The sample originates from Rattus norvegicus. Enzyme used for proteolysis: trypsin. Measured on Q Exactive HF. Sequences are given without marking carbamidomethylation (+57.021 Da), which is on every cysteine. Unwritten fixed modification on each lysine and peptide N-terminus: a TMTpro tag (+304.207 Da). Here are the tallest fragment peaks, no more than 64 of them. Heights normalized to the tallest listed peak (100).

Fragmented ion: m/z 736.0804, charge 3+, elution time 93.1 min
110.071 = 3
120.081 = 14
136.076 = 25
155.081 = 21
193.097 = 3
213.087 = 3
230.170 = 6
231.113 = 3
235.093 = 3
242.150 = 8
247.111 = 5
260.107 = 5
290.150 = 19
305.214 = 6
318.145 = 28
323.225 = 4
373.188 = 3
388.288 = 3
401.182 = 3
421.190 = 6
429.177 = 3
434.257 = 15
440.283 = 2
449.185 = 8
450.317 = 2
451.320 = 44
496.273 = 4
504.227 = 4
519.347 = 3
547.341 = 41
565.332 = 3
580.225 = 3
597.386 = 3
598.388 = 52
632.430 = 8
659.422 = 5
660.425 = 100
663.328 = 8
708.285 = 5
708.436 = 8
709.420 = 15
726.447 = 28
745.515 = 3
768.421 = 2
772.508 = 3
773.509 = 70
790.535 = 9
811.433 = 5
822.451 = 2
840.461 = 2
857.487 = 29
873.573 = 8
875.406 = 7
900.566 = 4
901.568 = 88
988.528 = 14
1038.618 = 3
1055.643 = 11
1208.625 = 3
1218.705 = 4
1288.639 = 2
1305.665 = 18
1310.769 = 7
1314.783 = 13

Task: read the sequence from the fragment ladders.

Given a precursor m/z of 736.0804 and a charge of 3+, the neutral mass equals 2205.219 Da.

y series from the C-terminal end, starting value H2O + H+ (19.018):
y1 451.320: +432.302 = K(+304.21)
y2 598.388: +147.068 = F
y3 726.447: +128.059 = Q
y4 857.487: +131.040 = M
y5 988.528: +131.041 = M
y(n) 1305.665: +317.137 = a gap, perhaps M + W
The last y ion falls 900.56 short of MH+, which corresponds to residues left unassigned

b series read N-terminus first; origin at a proton (1.007):
b1 434.257: +433.250 = E with the terminal +304.21
b2 547.341: +113.084 = L/I
b3 660.425: +113.084 = L/I
b4 773.509: +113.084 = L/I
b5 901.568: +128.059 = Q
b7 1055.643: +154.075 = a gap, perhaps G + P
b8 1218.705: +163.062 = Y

These singly charged ions give only part of the sequence: ELLLQ[154.075 Da]YMMQFK. L is written for L/I.

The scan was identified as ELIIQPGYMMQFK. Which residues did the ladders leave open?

154.075 Da is PG, whose residues add up to 154.074.
Whole peptide: calculated 2205.219 Da, measured 2205.219.

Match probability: 99%
What each peak is: immonium F at 120.081 | immonium Y at 136.076 | internal PG at 155.081 | internal IQ at 242.150 | internal MQ at 260.107 | intact tag at 305.214 | internal PGY at 318.145 | b1 at 434.257 | internal PGYM at 449.185 | y1 at 451.320 | a2 at 519.347 | b2 at 547.341 | internal PGYMM at 580.225 | y2 at 598.388 | a3 at 632.430 | b3 at 660.425 | internal PGYMMQ at 708.285 | y3-18 at 708.436 | y3-17 at 709.420 | y3 at 726.447 | a4 at 745.515 | b4 at 773.509 | y4-17 at 840.461 | y4 at 857.487 | a5 at 873.573 | b5 at 901.568 | y5 at 988.528 | b7-17 at 1038.618 | b7 at 1055.643 | b8 at 1218.705 | y8-17 at 1288.639 | y8 at 1305.665